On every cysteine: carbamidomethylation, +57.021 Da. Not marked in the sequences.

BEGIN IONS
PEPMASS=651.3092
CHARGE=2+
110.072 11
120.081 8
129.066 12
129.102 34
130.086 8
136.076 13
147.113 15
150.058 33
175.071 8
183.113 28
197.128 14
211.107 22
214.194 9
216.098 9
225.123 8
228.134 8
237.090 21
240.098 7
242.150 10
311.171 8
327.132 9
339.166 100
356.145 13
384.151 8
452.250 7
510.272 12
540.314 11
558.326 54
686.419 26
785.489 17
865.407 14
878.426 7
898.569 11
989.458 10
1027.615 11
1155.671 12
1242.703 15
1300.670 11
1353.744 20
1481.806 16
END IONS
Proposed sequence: KAFYPEEISSM, highly likely
Modifications: none | Calculated monoisotopic mass: 1300.6009 Da | Precursor error: +2.2 ppm | Cleavages seen: 4 of 10 | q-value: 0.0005 | Neutral mass: 1300.604 Da | Residues whose order the peaks leave open: K1-Y4, P5-E7, I8-S9
Fragment matches: 150.058 y1, 237.090 y2, 510.272 b4, 865.407 b7, 183.113 b2-NH3, 120.081 immonium F, 136.076 immonium Y

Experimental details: The sample material stems from Mus musculus. Recorded for this sample: material: testis; genotype: wild type; time: adult; extract: immunoprecipitate. Enzyme: trypsin. The spectra were recorded on Q Exactive. The peak lists were processed by MaxQuant, which moves fragments of known charge to their 1+ m/z.